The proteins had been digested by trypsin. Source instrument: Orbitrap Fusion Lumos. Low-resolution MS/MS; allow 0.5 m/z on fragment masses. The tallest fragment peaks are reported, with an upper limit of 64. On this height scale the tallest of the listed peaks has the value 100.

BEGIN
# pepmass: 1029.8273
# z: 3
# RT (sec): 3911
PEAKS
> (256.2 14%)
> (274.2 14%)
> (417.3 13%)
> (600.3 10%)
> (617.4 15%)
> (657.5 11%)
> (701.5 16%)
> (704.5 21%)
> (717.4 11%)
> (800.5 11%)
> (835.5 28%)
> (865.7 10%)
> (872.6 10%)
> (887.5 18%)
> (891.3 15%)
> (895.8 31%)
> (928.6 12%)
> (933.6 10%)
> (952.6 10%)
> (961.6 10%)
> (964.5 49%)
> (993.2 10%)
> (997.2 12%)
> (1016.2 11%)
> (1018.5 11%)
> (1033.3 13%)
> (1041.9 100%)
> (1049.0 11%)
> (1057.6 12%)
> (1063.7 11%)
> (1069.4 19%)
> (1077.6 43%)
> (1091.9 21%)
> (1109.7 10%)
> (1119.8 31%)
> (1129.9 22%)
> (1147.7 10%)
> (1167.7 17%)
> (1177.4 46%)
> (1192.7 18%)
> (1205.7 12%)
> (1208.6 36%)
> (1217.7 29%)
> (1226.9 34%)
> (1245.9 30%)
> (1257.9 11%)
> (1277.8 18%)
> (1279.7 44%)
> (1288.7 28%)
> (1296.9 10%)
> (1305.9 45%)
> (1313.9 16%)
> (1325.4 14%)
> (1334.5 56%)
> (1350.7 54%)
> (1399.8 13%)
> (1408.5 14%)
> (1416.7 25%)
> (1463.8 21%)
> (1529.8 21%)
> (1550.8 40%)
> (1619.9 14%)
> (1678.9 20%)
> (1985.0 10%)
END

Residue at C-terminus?
Arginine [R].

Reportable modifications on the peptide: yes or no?
No, none.

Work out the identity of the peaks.
417.3  y5
617.4  y7
704.5  y8
835.5  y9
964.5  y10
1077.6  y11
1208.6  y12
1279.7  y13
1350.7  y14
1463.8  y15
1550.8  y16
1678.9  y17
961.6  y20(2+)
1069.4  y23(2+)
1119.8  y24(2+)
1177.4  y25(2+)
1226.9  y26(2+)
1305.9  y28(2+)
1334.5  y29(2+)
274.2  b3
1192.7  b25(2+)
600.3  y7-17
952.6  y20-18(2+)
1217.7  y26-18(2+)
1296.9  y28-18(2+)
1325.4  y29-18(2+)
256.2  b3-18
717.4  b8-18
997.2  y21(2+) or b22-18(2+)

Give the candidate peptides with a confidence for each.
ASDFGGTVDTGSAGSVKSIAAMLEMSSIGGGAR
Estimated probability: 99%